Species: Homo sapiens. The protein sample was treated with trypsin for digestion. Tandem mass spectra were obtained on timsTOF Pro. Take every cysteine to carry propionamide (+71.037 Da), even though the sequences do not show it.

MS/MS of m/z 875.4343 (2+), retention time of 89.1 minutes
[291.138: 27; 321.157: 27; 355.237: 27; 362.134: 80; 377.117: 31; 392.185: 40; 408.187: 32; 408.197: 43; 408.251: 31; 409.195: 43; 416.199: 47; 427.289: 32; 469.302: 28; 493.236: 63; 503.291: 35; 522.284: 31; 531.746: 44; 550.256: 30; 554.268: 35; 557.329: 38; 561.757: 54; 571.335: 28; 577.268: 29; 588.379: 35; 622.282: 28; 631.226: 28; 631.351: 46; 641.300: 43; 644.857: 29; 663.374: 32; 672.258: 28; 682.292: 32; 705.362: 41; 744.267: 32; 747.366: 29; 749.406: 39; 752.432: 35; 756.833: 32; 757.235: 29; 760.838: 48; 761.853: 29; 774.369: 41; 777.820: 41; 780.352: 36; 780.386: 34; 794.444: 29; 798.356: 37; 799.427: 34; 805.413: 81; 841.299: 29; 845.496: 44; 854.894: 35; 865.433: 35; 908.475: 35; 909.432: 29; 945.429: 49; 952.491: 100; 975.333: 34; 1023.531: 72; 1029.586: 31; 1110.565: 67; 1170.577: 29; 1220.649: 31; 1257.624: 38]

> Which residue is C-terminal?
That is lysine (K).

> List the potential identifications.
LYDTFSAFGNILSCK - confident

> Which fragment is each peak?
ion	m/z
y8+	952.491
y7+	805.413
y9+	1023.531
y10+	1110.565
b4+	493.236
b8+	945.429
b3+	392.185
y11+	1257.624
b7+	798.356
b7-H2O+	780.352
y3+	408.187
b5-H2O+	622.282
y2+	321.157

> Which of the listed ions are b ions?
b3, b4, b7 and b8.